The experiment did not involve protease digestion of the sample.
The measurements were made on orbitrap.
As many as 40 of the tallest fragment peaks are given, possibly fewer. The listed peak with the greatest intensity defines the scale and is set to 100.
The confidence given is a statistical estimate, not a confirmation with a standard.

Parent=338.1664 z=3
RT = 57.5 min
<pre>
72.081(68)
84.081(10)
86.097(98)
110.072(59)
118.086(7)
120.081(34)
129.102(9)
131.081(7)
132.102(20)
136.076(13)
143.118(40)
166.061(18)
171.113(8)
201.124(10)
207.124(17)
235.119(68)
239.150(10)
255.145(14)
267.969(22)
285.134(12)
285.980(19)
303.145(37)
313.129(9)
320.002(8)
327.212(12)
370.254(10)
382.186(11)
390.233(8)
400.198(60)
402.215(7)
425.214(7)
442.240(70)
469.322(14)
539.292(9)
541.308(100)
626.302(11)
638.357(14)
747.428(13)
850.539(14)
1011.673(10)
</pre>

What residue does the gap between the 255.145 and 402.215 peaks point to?
The spacing comes out at 147.070. That corresponds to phenylalanine (F), residue mass 147.068.

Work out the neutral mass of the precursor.
Using (m/z − 1.00728) × 3, the mass is 1011.477 Da.

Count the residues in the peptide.
Residue count: 9.

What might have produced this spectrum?
ASDLSHFHV - almost certain

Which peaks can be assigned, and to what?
{"72.081": "imm. V", "86.097": "imm. L/I", "110.072": "imm. H", "118.086": "y1", "120.081": "imm. F", "131.081": "a2", "255.145": "y2", "402.215": "y3", "626.302": "y5"}

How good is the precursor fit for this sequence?
The theoretical value, m/z 338.1664, yields a relative error of 0.0 ppm.

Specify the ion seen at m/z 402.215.
The signal at m/z 402.215 corresponds to y3, namely the last 3 residues (FHV), charge 1+.

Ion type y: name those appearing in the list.
y1, y2, y3 and y5.